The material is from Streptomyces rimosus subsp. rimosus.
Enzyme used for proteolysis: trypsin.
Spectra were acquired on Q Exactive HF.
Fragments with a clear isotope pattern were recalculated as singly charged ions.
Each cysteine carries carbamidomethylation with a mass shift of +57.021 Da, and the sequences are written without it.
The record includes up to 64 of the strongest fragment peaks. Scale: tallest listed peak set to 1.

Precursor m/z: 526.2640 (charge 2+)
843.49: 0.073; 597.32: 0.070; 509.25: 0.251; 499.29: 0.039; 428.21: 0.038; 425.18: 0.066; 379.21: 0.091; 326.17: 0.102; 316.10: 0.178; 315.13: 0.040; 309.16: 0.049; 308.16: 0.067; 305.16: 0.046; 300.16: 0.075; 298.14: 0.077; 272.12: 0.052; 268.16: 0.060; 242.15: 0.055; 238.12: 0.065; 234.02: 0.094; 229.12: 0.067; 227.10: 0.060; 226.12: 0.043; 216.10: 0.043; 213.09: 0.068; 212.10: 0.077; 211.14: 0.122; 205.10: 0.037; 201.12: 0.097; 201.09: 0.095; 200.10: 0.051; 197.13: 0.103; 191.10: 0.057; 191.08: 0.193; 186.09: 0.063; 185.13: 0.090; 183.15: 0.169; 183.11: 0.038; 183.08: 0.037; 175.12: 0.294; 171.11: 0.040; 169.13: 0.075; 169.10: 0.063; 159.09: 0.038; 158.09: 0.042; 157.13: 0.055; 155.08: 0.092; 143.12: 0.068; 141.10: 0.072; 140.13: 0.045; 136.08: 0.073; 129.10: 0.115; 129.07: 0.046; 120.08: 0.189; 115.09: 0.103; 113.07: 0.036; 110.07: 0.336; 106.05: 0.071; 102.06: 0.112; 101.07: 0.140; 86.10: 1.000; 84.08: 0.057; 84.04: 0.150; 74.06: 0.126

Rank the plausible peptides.
(pyro)-QLTEAFGFR (prob. 0.95)

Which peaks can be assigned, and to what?
T immonium = 74.06 | a_1 = 84.04 | L/I immonium = 86.10 | Q immonium = 101.07 | E immonium = 102.06 | F immonium = 120.08 | y_1-NH3 = 158.09 | y_1 = 175.12 | a_2 = 197.13 | y_2-NH3 = 305.16 | b_3-H2O = 308.16 | b_3 = 326.17 | y_3 = 379.21 | y_4-NH3 = 509.25 | y_5 = 597.32

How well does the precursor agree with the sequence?
The m/z should be 526.2640 in theory, so the error is 0.0 ppm.

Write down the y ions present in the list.
y1, y3 and y5.

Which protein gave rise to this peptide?
Glyoxalase-like domain protein (SRIMR7_31870, A0ABY3Z9H8), residues 26 to 34.